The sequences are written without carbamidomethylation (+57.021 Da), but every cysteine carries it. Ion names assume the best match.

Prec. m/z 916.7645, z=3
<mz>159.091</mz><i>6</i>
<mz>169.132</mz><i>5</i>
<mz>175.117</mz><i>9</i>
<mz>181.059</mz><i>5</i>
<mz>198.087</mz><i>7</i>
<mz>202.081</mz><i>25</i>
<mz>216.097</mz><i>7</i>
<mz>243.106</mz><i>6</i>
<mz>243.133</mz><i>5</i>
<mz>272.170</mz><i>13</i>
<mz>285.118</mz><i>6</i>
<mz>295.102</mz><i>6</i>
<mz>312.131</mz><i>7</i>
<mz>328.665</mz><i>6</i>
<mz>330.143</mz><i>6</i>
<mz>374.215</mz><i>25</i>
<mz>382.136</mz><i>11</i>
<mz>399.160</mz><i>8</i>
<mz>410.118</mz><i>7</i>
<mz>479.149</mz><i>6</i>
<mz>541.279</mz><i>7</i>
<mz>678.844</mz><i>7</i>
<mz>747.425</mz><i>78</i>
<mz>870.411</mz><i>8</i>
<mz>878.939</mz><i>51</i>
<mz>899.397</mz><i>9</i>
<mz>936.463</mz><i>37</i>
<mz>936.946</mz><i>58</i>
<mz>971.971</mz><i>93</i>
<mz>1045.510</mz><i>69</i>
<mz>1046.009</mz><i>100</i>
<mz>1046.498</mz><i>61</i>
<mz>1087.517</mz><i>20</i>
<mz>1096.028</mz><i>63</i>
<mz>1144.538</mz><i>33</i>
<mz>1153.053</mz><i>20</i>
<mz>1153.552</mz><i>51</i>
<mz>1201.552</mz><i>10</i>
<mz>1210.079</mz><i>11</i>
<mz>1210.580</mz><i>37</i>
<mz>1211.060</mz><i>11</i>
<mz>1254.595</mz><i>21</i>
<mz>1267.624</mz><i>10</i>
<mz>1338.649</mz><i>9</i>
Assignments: 175.117: y1, 272.170: y2, 747.425: y6, 374.215: y6^2, 878.939: y16^2, 936.463: y17^2, 971.971: y18^2, 1045.510: y19^2, 1096.028: y20^2, 1153.053: y21^2, 1210.079: y22^2, 243.106: b3, 330.143: b4, 1210.580: y10-17, 1267.624: y11-17, 1338.649: y12-17, 870.411: y16-17^2, 1087.517: y20-17^2, 1144.538: y21-17^2, 1201.552: y22-17^2, 312.131: b4-18, 198.087: int(NT-18), 202.081: int(NS), 216.097: int(NT), 1046.009: y19^2 isotope, 1153.552: y21^2 isotope
Proposed peptide: GANSNNTFADNSSIAGFFADGVYRPR
Assignment confidence: 0.90
Modified residues: none
Intensity explained: 77%
Measured neutral mass: 2747.272 Da

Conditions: Enzyme used for proteolysis: trypsin. Instrument: Q Exactive.